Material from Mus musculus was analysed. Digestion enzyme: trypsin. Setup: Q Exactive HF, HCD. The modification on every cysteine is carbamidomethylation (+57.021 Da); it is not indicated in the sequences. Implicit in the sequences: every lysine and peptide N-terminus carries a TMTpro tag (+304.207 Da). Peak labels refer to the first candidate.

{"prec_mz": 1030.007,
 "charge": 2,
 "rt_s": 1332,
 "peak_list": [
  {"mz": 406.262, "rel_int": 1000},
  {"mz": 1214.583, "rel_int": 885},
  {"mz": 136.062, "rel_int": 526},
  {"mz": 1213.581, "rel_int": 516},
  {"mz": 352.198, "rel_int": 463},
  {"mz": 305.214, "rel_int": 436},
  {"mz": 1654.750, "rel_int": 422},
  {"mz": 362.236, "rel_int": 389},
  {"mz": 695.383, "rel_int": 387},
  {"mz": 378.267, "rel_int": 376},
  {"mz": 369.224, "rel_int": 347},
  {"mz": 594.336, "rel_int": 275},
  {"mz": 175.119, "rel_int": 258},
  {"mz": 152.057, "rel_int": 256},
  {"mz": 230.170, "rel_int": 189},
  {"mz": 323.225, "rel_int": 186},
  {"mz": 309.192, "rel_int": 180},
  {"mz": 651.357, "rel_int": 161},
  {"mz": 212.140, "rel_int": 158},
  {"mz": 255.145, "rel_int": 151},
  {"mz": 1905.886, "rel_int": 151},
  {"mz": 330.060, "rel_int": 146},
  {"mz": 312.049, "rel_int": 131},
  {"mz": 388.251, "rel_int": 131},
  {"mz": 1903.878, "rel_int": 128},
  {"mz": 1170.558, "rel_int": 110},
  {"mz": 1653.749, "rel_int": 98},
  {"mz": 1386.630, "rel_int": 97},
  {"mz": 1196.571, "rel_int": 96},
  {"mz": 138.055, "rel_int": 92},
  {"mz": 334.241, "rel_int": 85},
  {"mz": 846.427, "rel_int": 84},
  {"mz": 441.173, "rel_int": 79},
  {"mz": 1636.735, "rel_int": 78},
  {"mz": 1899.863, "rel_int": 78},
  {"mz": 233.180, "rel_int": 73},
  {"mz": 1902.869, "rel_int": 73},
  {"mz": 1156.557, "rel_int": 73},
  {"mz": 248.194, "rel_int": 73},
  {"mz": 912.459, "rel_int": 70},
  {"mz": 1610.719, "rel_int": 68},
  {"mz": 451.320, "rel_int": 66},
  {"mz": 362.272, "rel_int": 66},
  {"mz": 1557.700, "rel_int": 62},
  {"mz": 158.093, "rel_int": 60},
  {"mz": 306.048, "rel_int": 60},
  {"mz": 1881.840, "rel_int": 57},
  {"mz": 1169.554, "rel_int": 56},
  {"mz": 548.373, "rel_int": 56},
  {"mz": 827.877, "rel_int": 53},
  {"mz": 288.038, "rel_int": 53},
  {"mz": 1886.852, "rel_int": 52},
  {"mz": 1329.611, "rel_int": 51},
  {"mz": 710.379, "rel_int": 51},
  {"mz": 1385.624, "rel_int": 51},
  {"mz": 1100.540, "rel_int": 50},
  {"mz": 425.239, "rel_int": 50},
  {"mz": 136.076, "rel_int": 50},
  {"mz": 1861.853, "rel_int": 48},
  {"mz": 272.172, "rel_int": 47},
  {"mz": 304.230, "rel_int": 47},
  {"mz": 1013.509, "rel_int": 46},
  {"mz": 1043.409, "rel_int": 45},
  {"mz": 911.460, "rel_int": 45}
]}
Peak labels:
m/z 175.119: y1 +R
m/z 272.172: y2 +P
m/z 369.224: y3 +P
m/z 594.336: y5 +PQ
m/z 695.383: y6 +T
m/z 911.460: y8 +SE
m/z 1156.557: y11 +GST
m/z 1213.581: y12 +G
m/z 1385.624: y14 +GD
m/z 1653.749: y17 +PGN
m/z 406.262: b1 +T
m/z 846.427: b6
m/z 158.093: y1-NH3
m/z 255.145: y2-NH3
m/z 352.198: y3-NH3
m/z 378.267: a1
m/z 441.173: PGNGD internal
m/z 305.214: cleaved tag
Assignment: TPGNGDGGSTSETPQPPR
Estimated confidence: 99%
Explained intensity: 44%; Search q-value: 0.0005; Organism: Mus musculus